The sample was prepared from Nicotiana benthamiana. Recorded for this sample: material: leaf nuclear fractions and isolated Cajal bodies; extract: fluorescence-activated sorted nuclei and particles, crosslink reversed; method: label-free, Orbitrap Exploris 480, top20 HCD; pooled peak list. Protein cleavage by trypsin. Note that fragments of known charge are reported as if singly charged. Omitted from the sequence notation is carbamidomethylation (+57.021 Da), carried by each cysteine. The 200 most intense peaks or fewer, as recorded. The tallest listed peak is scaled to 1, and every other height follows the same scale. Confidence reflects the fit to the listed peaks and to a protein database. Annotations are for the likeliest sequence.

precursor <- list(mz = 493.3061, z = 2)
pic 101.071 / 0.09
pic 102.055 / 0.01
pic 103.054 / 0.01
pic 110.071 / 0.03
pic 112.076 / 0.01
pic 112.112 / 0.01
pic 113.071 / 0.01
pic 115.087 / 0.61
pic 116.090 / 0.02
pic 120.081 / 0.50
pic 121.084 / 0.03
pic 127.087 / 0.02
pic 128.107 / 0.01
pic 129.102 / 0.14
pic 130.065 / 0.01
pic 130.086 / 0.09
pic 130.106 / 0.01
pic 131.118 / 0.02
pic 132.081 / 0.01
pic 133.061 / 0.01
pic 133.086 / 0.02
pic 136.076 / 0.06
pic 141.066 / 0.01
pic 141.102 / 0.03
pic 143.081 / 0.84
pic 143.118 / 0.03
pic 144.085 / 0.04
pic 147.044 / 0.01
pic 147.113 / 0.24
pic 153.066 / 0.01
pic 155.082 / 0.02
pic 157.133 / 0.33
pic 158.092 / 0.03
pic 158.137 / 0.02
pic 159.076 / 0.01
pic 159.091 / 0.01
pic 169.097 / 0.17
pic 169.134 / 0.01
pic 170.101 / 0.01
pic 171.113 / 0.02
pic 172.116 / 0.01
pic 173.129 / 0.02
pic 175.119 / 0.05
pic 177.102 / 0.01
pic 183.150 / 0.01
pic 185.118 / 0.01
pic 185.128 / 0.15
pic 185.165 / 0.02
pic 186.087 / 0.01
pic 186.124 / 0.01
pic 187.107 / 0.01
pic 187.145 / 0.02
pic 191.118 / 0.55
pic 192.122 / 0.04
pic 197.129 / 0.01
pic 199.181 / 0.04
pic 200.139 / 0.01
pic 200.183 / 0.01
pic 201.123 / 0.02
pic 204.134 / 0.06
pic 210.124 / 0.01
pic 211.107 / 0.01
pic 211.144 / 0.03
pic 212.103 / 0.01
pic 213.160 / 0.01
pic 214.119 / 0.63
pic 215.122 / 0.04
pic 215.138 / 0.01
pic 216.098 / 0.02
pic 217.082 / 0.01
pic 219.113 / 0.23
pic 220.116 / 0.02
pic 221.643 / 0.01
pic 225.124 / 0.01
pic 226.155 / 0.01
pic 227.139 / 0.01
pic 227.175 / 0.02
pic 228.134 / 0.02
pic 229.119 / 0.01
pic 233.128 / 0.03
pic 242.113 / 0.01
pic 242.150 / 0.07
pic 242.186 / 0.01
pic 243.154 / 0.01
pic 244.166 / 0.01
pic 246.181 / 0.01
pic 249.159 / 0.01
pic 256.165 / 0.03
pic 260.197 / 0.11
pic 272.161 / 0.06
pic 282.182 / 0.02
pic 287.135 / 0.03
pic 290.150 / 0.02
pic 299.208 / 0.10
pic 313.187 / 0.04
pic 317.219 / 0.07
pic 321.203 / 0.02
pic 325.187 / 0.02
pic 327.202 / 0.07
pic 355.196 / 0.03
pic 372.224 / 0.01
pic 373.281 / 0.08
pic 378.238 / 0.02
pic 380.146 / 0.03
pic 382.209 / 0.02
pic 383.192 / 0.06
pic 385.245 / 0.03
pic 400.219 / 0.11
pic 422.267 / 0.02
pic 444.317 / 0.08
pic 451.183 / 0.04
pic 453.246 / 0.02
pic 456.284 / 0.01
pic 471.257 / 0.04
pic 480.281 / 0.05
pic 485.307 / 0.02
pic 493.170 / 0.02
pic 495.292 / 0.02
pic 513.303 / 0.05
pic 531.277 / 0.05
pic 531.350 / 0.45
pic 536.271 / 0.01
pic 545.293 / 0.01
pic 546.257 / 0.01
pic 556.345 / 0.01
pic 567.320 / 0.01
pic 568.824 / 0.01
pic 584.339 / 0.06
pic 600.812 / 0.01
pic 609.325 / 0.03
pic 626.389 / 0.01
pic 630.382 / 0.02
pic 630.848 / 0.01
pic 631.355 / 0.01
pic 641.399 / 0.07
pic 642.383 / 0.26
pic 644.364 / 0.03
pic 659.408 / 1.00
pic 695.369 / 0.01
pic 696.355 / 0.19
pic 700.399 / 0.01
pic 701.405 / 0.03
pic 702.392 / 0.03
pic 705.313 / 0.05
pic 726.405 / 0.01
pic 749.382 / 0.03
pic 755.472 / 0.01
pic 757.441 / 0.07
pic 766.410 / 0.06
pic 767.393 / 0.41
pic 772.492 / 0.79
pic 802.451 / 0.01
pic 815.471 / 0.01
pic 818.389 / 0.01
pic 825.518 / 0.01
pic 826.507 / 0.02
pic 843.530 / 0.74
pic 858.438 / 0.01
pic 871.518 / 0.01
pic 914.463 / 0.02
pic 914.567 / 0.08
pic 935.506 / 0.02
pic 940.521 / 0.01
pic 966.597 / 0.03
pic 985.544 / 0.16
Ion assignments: y1 +K (147.11), y2 +I (260.20), y3 +L (373.28), y4 +A (444.32), y5 +S (531.35), y6 +Q (659.41), y7 +L (772.49), y8 +A (843.53), y8++ (422.27), y9 +A (914.57), b2 +AA (143.08), b3 +A (214.12), b4 +L (327.20), y1-H2O (129.10), y1-NH3 (130.09), y2-H2O (242.19), y6-H2O (641.40), y6-NH3 (642.38), y6-H2O++ (321.20), y7-NH3 (755.47), y7-NH3++ (378.24), y8-H2O (825.52), y8-NH3 (826.51), a2 (115.09), a3 (186.12), a4 (299.21), SA-H2O internal (141.07), AL-CO internal (157.13), SA internal (159.08), AL internal (185.13), LI-CO internal (199.18), QS internal (216.10), LI internal (227.18), LQ internal (242.15), AAL internal (256.17), SAL internal (272.16), QSA internal (287.14), ALQ internal (313.19), SALI internal (385.25), ALQS internal (400.22), Imm-Q (101.07), a2 iso1 (116.09), y1-H2O iso1 (130.11), b2 iso1 (144.09), AL-CO internal iso1 (158.14), LI-CO internal iso1 (200.18), b3 iso1 (215.12), LQ internal iso1 (243.15)
Plausible peptides:
#1 AAALQSALIK | near certain
Elemental formula: C44H80N12O13; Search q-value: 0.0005; Precursor neutral mass: 984.598 Da; Order not fixed by the main ion series: none